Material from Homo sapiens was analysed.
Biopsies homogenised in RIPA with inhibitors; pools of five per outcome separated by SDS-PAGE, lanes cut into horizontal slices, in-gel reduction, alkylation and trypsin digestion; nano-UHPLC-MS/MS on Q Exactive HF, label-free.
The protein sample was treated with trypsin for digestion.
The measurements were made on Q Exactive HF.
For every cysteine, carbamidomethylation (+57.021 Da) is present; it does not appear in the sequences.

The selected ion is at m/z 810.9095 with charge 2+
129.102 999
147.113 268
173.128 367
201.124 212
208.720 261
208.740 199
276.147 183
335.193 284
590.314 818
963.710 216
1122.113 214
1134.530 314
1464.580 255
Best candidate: SIGTKEQEGTPSASTK
ID confidence: highly likely
Mods: none; Calculated monoisotopic mass: 1619.8002 Da; Taxon: Homo sapiens; Observed mass: 1619.804 Da; Order taken from the database: S1-I2, G3-K5, E6-T10, P11-A13, S14-T15
Ion assignments:
mz,ion
129.10,y1-H2O
147.11,y1
173.13,a2
201.12,b2
335.19,y3
590.31,y6
1134.53,y11